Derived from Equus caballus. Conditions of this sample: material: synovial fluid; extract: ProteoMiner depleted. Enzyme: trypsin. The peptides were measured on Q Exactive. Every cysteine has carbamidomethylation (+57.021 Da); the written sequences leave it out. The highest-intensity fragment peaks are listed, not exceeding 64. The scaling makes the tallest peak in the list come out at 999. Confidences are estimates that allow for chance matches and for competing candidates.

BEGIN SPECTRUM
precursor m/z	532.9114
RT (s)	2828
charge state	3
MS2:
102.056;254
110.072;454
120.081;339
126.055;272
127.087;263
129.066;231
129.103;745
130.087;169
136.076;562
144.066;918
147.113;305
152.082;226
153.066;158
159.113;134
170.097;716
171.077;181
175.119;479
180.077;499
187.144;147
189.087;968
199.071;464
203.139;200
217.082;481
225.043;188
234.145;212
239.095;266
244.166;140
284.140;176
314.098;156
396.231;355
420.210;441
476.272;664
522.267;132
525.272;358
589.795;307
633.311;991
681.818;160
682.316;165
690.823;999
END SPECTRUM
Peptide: DTDSEEEIREAFR (near certain, 99%)
Modifications: none; Theoretical neutral mass: 1595.7063 Da; Intensity explained: 44%; Backbone bonds with an ion: 7 of 12; Order not fixed by the main ion series: D1-T2, I8-R9, E10-F12
Peaks accounted for: 175.119 -> y1, 522.267 -> y4, 396.231 -> y6(2+), 525.272 -> y8(2+), 589.795 -> y9(2+), 633.311 -> y10(2+), 690.823 -> y11(2+), 217.082 -> b2, 681.818 -> y11-18(2+), 682.316 -> y11-17(2+), 199.071 -> b2-18, 314.098 -> b3-18, 189.087 -> a2, 102.056 -> E immonium, 120.081 -> F immonium